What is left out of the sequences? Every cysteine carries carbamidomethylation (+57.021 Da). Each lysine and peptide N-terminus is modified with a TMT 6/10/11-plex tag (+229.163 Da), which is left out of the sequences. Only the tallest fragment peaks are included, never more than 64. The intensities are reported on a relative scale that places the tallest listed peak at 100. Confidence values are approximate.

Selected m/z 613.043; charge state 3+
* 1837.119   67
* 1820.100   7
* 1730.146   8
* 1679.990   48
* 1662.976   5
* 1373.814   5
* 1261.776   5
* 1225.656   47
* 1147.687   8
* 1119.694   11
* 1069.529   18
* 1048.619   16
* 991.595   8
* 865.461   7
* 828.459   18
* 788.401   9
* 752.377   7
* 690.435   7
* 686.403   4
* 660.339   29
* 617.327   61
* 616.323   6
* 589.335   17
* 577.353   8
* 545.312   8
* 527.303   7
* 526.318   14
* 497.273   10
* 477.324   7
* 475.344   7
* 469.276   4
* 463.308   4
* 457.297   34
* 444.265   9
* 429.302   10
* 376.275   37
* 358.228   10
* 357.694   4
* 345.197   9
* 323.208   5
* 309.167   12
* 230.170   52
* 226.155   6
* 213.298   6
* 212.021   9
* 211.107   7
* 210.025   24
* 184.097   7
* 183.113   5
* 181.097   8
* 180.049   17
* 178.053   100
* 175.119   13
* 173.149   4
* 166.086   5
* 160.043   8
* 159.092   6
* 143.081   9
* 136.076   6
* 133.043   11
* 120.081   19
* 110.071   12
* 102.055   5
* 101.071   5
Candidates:
1) FKQEGVLNSK (prob. 90%)
Elemental formula: C75[13C]12H144N17[15N]3O22 | Calculated mass: 1836.1078 Da | Backbone bonds with an ion: 6 of 9 | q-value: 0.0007 | Organism: Homo sapiens | Measured neutral mass: 1836.107 Da
Fragment annotation: y(1) = 376.275; y(2) = 463.308; y(3) = 577.353; y(4) = 690.435; b(4) = 991.595; b(5) = 1048.619; b(6) = 1147.687; a(6) = 1119.694; precursor = 1837.119; imm. Q = 101.071; imm. E = 102.055; imm. F = 120.081; whole tag = 230.170

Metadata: Sample origin: Homo sapiens. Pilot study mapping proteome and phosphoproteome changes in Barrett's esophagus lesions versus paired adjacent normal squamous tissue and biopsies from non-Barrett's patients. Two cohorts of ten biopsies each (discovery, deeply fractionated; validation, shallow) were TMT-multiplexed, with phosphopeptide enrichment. The proteins were cleaved with trypsin. The measurements were made on Q Exactive HF-X. The software merged each recognised isotope cluster into one peak at charge 1.